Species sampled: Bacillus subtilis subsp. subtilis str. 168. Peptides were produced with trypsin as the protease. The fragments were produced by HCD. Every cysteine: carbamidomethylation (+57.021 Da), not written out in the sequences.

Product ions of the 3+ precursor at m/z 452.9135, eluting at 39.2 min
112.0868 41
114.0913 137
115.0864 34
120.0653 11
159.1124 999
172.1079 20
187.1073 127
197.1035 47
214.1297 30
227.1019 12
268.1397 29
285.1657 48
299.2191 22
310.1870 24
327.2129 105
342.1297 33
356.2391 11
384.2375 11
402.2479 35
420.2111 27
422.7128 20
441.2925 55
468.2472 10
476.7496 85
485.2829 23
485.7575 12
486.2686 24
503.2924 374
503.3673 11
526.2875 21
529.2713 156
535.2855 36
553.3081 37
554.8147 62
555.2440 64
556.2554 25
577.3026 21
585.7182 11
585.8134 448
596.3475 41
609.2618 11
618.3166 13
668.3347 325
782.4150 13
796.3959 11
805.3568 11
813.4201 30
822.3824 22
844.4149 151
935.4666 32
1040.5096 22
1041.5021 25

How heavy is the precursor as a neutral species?
1355.719 Da, which is the difference m/z − 1.00728 multiplied by 3.

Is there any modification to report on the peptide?
No.

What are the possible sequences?
1) SVIGRPEDQRVT (prob. 99%)

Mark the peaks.
112.09 -> immonium R-NH3, 120.07 -> y(1), 159.11 -> a(2), 187.11 -> b(2), 214.13 -> int(GR), 227.10 -> int(PE), 285.17 -> int(QR), 327.21 -> int(IGR), 342.13 -> int(PED), 384.24 -> int(QRV), 422.71 -> y(7)++, 485.28 -> y(4)-H2O, 486.27 -> y(4)-NH3, 503.29 -> y(4), 529.27 -> y(9)++, 577.30 -> y(10)-NH3++, 585.81 -> y(10)++, 618.32 -> y(5), 844.41 -> y(7), 1040.51 -> y(9)-NH3

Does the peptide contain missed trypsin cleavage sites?
The peptide has 1, after R10.